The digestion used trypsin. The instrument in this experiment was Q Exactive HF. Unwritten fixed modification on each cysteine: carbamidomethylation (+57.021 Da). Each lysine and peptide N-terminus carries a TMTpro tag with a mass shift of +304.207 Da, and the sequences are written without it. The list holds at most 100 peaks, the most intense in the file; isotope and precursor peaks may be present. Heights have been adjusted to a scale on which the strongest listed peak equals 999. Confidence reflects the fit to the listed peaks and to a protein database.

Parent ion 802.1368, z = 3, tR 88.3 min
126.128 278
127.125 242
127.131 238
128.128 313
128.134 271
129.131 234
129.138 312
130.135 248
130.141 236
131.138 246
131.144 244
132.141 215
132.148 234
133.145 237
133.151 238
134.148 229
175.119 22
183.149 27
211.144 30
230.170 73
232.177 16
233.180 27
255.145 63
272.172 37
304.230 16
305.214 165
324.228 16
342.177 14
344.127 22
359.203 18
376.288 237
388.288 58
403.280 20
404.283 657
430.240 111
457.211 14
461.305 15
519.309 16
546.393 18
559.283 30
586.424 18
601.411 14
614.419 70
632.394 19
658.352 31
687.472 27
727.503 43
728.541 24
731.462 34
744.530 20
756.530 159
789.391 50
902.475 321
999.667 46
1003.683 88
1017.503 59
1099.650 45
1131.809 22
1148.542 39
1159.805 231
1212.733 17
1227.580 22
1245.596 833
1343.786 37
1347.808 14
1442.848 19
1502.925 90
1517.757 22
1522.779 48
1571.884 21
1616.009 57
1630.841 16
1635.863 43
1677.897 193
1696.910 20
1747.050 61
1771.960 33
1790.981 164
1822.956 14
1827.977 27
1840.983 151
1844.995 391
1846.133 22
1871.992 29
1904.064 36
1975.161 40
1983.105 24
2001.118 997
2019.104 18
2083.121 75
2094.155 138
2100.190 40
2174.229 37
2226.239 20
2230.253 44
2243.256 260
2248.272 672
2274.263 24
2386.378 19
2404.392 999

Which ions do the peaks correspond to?
175.119 y1+ +R; 272.172 y2+ +P; 359.203 y3+ +S; 430.240 y4+ +A; 559.283 y5+ +E; 658.352 y6+ +V; 789.391 y7+ +M; 902.475 y8+ +L; 1017.503 y9+ +D; 1148.542 y10+ +M; 1245.596 y11+ +P; 1677.897 y12+ +K; 1790.981 y13+ +L; 1904.064 y14+ +I; 2001.118 y15+ +P; 404.283 b1+ +V; 614.419 b3+ +PI; 727.503 b4+ +L; 1159.805 b5+ +K; 1502.925 b8+ +PMD; 1616.009 b9+ +L; 1747.050 b10+ +M; 1846.133 b11+ +V; 1975.161 b12+ +E; 255.145 y2-NH3+; 342.177 y3-NH3+; 1227.580 y11-H2O+; 1983.105 y15-H2O+; 376.288 a1+; 586.424 a3+; 1131.809 a5+; 2404.392 precursor+; 183.149 PI-CO internal; 211.144 PI internal; 324.228 PIL internal; 344.127 PMD internal; 457.211 PMDL internal; 546.393 LK internal; 756.530 PILK internal; 305.214 tag ion; 126.128 tag reporter; 127.125 tag reporter; 127.131 tag reporter; 128.128 tag reporter; 128.134 tag reporter; 129.131 tag reporter; 129.138 tag reporter; 130.135 tag reporter; 130.141 tag reporter; 131.138 tag reporter; 131.144 tag reporter; 132.141 tag reporter; 132.148 tag reporter; 133.145 tag reporter; 133.151 tag reporter; 134.148 tag reporter

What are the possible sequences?
VPILKPMDLMVEASPR
Probability correct: 99%

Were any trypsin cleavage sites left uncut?
The peptide contains none.